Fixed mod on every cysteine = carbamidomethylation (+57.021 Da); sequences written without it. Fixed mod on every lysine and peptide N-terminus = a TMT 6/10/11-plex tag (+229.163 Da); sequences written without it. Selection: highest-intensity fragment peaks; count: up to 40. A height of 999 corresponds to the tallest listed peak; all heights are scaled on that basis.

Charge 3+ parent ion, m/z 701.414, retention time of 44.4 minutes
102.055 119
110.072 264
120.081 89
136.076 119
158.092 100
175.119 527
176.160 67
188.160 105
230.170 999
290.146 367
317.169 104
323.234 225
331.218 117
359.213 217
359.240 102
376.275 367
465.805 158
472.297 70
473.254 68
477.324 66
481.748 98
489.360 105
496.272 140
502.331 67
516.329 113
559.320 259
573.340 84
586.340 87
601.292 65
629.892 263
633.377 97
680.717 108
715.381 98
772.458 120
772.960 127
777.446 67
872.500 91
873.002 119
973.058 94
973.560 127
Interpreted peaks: y1 +R at 175.119, y3 +IA at 359.240, y5 +AE at 559.320, b1 +E at 359.213, b2 +L at 472.297, b3 +T at 573.340, b10^2+ at 772.458, b12^2+ +AE at 872.500, y1-NH3 at 158.092, a1 at 331.218, immonium E at 102.055, tag ion at 230.170, b10^2+ iso1 at 772.960, b12^2+ iso1 at 873.002
Top hit: ELTIGSKLQDAEIAR - 90%
Modified residues: only the fixed ones
Molecular formula: C86[13C]8H162N22[15N]2O29
Explained intensity: 46%
Bonds covered: 6 of 14
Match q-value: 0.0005
Protein match: Protein S100-A6 (S100a6, P14069)
Protein's organism: Mus musculus

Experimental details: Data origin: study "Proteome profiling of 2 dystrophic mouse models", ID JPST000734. Taxonomy: Mus musculus. Sample details: strain: C57BL/6 background; material: tibialis anterior muscle; health: mixed: healthy and Duchenne muscular dystrophy models; multiplexed genotypes: wild type, mdx, mdx52 (3 mice each); fraction: IEF fraction 57. The peptides come from proteins digested with trypsin. The instrument in this experiment was Q Exactive; ions were fragmented by HCD.